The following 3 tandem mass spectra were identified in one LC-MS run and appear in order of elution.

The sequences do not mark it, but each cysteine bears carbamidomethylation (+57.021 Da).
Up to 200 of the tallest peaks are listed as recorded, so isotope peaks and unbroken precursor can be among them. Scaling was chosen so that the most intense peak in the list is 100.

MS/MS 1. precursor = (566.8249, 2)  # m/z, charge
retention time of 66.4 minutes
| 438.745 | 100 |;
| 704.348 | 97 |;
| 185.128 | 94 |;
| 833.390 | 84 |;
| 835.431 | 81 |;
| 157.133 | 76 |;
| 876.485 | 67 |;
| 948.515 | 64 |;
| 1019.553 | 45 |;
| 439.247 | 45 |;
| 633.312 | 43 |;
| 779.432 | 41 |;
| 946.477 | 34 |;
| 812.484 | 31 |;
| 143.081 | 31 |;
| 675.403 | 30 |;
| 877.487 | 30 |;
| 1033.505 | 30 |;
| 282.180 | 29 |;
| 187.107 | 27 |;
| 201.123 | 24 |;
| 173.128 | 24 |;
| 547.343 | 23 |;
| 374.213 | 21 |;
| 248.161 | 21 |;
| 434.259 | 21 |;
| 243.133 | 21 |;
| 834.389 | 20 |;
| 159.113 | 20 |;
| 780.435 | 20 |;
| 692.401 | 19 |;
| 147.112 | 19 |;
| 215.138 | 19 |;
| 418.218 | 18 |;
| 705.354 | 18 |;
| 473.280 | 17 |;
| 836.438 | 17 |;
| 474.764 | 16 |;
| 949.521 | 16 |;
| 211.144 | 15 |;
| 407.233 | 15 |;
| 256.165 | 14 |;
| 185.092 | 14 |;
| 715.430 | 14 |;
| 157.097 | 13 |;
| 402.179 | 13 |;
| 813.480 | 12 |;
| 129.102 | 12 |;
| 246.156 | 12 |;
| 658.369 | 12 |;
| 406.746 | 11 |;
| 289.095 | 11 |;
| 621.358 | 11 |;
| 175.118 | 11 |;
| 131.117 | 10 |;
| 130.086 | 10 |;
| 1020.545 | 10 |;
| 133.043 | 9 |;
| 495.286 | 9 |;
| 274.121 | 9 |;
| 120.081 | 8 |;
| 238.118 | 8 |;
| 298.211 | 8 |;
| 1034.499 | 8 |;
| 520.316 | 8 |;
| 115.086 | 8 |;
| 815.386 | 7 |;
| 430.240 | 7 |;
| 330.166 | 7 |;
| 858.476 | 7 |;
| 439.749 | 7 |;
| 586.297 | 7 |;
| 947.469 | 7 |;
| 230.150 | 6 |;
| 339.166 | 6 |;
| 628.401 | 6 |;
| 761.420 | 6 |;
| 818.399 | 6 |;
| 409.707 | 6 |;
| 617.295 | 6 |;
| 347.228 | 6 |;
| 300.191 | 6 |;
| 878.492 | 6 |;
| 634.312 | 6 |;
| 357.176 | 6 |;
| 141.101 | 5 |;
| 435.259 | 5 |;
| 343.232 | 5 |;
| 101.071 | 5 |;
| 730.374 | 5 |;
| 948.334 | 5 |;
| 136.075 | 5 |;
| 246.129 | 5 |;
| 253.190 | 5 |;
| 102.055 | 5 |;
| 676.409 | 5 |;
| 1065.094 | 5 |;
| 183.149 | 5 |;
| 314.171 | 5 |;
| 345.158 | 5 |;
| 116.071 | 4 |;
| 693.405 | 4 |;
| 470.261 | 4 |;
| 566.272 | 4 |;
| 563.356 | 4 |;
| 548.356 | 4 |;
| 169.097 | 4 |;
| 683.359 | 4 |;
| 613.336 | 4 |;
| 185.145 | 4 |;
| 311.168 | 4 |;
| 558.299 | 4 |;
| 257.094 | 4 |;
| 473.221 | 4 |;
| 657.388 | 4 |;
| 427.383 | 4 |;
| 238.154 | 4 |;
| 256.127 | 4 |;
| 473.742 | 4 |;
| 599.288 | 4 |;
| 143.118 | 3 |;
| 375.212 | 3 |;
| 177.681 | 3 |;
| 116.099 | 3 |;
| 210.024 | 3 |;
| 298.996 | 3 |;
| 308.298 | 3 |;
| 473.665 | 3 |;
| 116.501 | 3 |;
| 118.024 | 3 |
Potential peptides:
1. IALCQLSVTK (0.99)
Calculated monoisotopic mass: 1131.6322 Da
Precursor error: +2.7 ppm
Order taken from the database: none
Peak annotations: y1 (147.112) | y2 (248.161) | y3 (347.228) | y4 (434.259) | y5 (547.343) | y6 (675.403) | y7 (835.431) | y7^2 (418.218) | y8 (948.515) | y8^2 (474.764) | y9 (1019.553) | b2 (185.128) | b3 (298.211) | b5 (586.297) | y1-H2O (129.102) | y1-NH3 (130.086) | y2-H2O (230.150) | y6-H2O (657.388) | y6-NH3 (658.369) | y7-NH3 (818.399) | y7-NH3^2 (409.707) | a2 (157.133) | internal ALC (345.158) | internal LCQ (402.179) | immonium Q (101.071) | immonium C(cam) (133.043) | y4+i (435.259) | y6+i (676.409) | y7+i (836.438) | y8+i (949.521)
Probable co-eluting peptide: VSLEACVQAR, 2+, precursor 566.79. Ions: y1 (175.118) | b2 (187.107) | y2 (246.156) | b3 (300.191) | y3 (374.213) | y4 (473.280) | y5 (633.312) | y6 (704.348) | y7 (833.390) | y8 (946.477) | y9 (1033.505)

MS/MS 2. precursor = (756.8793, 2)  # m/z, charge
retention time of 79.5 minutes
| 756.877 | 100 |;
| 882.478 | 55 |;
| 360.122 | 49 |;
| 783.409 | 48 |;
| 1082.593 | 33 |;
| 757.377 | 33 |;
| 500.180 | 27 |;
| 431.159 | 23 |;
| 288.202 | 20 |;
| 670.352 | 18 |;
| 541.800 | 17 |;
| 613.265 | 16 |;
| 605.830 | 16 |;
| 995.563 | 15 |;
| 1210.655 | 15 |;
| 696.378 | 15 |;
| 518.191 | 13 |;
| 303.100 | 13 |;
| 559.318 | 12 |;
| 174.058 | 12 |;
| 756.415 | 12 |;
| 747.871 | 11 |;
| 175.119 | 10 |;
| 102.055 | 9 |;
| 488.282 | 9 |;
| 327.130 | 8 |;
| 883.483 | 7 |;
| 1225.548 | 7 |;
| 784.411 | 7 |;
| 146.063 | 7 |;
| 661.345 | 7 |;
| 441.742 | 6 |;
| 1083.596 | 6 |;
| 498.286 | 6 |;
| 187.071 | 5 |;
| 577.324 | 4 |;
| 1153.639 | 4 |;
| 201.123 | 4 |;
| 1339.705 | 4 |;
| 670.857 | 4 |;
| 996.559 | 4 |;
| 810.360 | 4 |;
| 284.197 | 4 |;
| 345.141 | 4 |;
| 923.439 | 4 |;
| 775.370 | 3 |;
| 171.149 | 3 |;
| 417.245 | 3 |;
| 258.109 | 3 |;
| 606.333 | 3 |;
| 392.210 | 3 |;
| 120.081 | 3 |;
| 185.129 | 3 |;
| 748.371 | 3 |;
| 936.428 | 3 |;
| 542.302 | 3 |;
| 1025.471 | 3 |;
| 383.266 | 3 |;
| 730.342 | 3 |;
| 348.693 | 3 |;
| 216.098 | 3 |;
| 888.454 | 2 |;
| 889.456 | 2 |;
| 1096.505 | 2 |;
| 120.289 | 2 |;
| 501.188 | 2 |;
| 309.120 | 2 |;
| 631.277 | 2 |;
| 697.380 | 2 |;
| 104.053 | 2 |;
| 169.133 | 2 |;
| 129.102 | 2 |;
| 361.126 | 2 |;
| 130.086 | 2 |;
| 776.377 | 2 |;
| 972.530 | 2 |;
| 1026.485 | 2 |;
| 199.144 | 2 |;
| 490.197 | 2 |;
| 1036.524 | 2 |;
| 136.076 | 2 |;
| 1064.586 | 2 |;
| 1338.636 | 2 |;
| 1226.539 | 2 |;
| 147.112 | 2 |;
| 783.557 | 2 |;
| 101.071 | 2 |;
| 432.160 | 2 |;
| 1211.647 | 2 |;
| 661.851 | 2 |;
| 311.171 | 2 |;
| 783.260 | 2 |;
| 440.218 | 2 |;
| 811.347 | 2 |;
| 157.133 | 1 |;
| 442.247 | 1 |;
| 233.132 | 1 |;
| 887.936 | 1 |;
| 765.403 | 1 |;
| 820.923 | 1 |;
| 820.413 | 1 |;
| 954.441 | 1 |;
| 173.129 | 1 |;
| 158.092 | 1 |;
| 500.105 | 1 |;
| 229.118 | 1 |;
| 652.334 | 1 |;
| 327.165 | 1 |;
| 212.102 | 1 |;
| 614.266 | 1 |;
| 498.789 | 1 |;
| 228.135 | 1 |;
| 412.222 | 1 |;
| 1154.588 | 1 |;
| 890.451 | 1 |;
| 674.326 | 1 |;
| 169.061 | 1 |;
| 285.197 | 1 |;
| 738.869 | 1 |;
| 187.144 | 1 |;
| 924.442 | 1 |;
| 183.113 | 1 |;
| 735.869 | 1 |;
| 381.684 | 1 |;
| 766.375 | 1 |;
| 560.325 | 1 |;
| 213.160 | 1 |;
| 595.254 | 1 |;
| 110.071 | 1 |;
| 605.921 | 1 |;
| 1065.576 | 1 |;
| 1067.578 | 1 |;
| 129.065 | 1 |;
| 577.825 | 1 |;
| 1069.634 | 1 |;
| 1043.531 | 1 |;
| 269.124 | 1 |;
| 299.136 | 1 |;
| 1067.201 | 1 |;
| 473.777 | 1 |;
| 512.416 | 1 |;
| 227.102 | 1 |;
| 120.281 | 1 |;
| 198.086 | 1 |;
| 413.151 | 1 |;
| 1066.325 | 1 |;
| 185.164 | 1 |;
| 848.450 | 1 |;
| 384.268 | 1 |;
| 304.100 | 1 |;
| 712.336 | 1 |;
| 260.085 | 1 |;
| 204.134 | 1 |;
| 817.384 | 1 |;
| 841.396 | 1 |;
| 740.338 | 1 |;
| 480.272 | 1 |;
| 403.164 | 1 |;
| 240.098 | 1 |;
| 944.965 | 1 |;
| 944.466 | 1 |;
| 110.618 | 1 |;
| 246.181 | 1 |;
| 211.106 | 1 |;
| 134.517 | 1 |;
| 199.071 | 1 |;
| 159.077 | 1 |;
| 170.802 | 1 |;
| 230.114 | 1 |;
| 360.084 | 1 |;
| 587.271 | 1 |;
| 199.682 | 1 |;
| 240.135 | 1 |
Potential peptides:
1. [+42.0106]-MEGASIVSHAAEIR (0.99)
Calculated monoisotopic mass: 1511.7402 Da
Precursor error: +2.5 ppm
Order taken from the database: none
Peak annotations: y1 (175.119) | y2 (288.202) | y3 (417.245) | y4 (488.282) | y5 (559.318) | y6 (696.378) | y7 (783.409) | y7^2 (392.210) | y8 (882.478) | y8^2 (441.742) | y9 (995.563) | y9^2 (498.286) | y10 (1082.593) | y10^2 (541.800) | y11 (1153.639) | y11^2 (577.324) | y12 (1210.655) | y12^2 (605.830) | y13 (1339.705) | y13^2 (670.352) | b1 (174.058) | b2 (303.100) | b3 (360.122) | b4 (431.159) | b5 (518.191) | b6 (631.277) | b7 (730.342) | b9 (954.441) | b10 (1025.471) | b11 (1096.505) | b12 (1225.548) | b13 (1338.636) | y1-NH3 (158.092) | y7-H2O (765.403) | y10-H2O (1064.586) | y10-NH3 (1065.576) | y13-H2O^2 (661.345) | b4-H2O (413.151) | b5-H2O (500.180) | b6-H2O (613.265) | b7-H2O (712.336) | b9-H2O (936.428) | a1 (146.063) | a4 (403.164) | a5 (490.197) | precursor-H2O^2 (747.871) | precursor^2 (756.877) | internal GA-CO (101.071) | internal GA (129.065) | internal AS (159.077) | internal EG-H2O (169.061) | internal SI-CO (173.129) | internal SI-H2O (183.113) | internal IV-CO (185.164) | internal EG (187.071) | internal GAS-H2O (198.086) | internal SI (201.123) | internal IV (213.160) | internal GAS (216.098) | internal EGA-H2O (240.098) | internal EGA (258.109) | internal EGAS (345.141) | immonium E (102.055) | immonium M (104.053) | immonium H (110.071) | b3+i (361.126) | b4+i (432.160) | y8^2+i (442.247) | y9^2+i (498.789) | b5-H2O+i (501.188) | y10^2+i (542.302) | y5+i (560.325) | y11^2+i (577.825) | y12^2+i (606.333) | b6-H2O+i (614.266) | y13-H2O^2+i (661.851) | y13^2+i (670.857) | y6+i (697.380) | precursor-H2O^2+i (748.371) | precursor^2+i (757.377) | y7+i (784.411) | y8+i (883.483) | y9+i (996.559) | y10+i (1083.596)

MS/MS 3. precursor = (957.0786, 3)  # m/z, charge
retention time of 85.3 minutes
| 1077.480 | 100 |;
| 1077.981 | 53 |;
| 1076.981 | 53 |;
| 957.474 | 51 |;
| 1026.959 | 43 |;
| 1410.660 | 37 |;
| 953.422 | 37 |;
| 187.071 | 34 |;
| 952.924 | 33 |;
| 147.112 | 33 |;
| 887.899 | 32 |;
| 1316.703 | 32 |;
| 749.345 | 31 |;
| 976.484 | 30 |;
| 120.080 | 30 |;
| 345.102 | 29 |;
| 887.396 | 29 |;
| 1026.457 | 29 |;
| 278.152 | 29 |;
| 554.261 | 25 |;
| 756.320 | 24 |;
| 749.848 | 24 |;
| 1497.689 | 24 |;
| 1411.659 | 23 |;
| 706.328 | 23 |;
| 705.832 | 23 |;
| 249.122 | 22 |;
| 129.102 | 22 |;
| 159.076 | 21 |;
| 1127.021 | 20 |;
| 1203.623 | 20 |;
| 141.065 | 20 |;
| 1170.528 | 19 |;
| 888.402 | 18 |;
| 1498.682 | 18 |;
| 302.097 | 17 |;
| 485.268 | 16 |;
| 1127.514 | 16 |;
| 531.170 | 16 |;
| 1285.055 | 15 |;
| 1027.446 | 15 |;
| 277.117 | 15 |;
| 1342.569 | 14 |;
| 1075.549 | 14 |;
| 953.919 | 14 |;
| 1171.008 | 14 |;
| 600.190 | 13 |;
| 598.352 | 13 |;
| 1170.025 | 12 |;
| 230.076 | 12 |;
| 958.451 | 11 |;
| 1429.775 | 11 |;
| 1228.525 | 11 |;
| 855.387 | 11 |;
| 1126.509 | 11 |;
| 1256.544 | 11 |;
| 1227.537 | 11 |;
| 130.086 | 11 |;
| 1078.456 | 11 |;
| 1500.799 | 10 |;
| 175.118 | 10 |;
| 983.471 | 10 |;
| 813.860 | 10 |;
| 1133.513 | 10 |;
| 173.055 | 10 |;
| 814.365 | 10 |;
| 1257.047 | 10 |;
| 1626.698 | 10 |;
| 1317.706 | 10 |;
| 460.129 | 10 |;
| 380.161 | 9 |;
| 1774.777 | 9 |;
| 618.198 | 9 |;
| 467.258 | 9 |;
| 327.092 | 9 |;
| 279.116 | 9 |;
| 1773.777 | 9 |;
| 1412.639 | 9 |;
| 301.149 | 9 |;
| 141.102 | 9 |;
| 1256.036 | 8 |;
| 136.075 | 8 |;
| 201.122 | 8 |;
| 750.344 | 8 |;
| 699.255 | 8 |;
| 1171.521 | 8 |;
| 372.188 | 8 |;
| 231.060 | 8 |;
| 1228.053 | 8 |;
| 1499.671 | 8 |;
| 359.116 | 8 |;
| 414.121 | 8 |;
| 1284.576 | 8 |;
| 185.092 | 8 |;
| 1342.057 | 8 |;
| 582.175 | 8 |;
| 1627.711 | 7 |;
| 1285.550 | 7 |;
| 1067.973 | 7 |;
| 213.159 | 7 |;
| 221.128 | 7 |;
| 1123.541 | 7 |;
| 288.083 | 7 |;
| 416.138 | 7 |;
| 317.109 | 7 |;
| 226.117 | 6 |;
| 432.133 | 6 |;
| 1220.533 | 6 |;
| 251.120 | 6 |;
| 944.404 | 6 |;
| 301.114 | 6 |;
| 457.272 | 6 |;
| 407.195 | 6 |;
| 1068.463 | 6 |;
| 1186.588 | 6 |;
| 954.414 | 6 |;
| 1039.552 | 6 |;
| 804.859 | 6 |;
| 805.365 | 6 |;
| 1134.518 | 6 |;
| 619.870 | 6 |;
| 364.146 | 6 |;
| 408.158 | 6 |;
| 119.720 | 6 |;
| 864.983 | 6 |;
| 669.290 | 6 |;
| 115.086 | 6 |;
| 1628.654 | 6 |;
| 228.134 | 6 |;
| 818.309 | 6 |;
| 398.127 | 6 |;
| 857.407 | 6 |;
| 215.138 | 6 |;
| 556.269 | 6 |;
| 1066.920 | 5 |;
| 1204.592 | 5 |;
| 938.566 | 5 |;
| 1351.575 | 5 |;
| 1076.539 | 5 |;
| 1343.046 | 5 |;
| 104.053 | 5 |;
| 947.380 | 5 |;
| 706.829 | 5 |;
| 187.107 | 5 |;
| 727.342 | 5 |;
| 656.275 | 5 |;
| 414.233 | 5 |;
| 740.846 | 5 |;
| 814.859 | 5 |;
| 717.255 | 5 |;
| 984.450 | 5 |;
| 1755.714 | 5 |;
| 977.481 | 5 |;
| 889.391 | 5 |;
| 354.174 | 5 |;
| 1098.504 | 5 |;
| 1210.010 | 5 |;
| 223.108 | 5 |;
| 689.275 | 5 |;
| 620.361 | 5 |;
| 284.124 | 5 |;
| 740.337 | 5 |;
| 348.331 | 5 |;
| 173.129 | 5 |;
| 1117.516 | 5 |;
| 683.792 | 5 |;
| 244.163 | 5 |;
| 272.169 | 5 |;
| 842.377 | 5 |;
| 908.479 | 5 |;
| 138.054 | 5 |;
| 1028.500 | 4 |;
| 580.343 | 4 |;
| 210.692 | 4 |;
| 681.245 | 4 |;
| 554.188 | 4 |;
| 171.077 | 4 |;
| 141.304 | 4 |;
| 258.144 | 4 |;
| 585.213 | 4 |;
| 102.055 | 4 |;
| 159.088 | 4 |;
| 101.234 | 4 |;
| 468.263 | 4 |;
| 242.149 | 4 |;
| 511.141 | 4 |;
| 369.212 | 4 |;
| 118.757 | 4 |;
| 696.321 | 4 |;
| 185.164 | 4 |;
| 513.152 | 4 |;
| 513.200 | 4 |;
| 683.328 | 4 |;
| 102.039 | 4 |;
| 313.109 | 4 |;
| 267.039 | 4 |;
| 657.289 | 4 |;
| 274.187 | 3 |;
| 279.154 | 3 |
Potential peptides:
1. ADDGGDSVTFMFESPSQDKVSDFEMK (0.99)
Calculated monoisotopic mass: 2868.2106 Da
Precursor error: +1.2 ppm
Species: Marchantia polymorpha
Order taken from the database: A1-D2, P15-Q17
Peak annotations: y1 (147.112) | y2 (278.152) | y3 (407.195) | y4 (554.261) | y5 (669.290) | y6 (756.320) | y7 (855.387) | y8 (983.471) | y9 (1098.504) | y12 (1410.660) | y12^2 (705.832) | y13 (1497.689) | y13^2 (749.345) | y14 (1626.698) | y14^2 (813.860) | y15 (1773.777) | y15^2 (887.396) | y16^2 (952.924) | y17^2 (1026.457) | y18^2 (1076.981) | y19^2 (1126.509) | y20^2 (1170.025) | y21^2 (1227.537) | y22^2 (1256.036) | y23^2 (1284.576) | y24^2 (1342.057) | b2 (187.071) | b3 (302.097) | b4 (359.116) | b5 (416.138) | b6 (531.170) | b7 (618.198) | b8 (717.255) | b9 (818.309) | y1-H2O (129.102) | y1-NH3 (130.086) | y13-H2O^2 (740.337) | y14-H2O^2 (804.859) | y16-NH3^2 (944.404) | y18-H2O^2 (1067.973) | y19-H2O^2 (1117.516) | b5-H2O (398.127) | b6-H2O (513.152) | b7-H2O (600.190) | b8-H2O (699.255) | b10-H2O (947.380) | a2 (159.076) | a8 (689.275) | internal DG (173.055) | internal VT-CO (173.129) | internal SP (185.092) | internal SV (187.107) | internal VT (201.122) | internal TF-CO (221.128) | internal DGG (230.076) | internal DD (231.060) | internal TF (249.122) | internal FM-CO (251.120) | internal FE (277.117) | internal FM (279.116) | internal DDG (288.083) | internal GGDS (317.109) | internal DDGG (345.102) | internal FES (364.146) | internal QDK (372.188) | internal TFM (380.161) | internal MFE (408.158) | internal PSQDK (556.269) | immonium E (102.055) | immonium M (104.053) | immonium F (120.080) | y2+i (279.154) | y12^2+i (706.328) | y12^2+2i (706.829) | y13^2+i (749.848) | y13^2+2i (750.344) | y14-H2O^2+i (805.365) | y14^2+i (814.365) | y14^2+2i (814.859) | y15^2+i (887.899) | y15^2+2i (888.402) | y16^2+i (953.422) | y16^2+2i (953.919) | y16^2+3i (954.414) | y17^2+i (1026.959) | y18^2+i (1077.480) | y18^2+2i (1077.981) | y20^2+i (1170.528) | y22^2+i (1256.544) | y22^2+2i (1257.047) | y24^2+i (1342.569) | y12+i (1411.659) | y13+i (1498.682) | y14+i (1627.711) | y15+i (1774.777)

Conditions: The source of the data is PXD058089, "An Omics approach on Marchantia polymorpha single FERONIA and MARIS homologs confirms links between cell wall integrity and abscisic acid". Material from Marchantia polymorpha was analysed. Experimental condition: run type: fraction series; material: thallus with rhizoids; pooled conditions: Tak-1, Tak-2, Mpfer-1, Mpmri-1; extract: strong cation exchange fractionation; fraction: SCX fraction 6. The proteins were cleaved with trypsin. Acquisition details: instrument Q Exactive Plus, fragmentation HCD.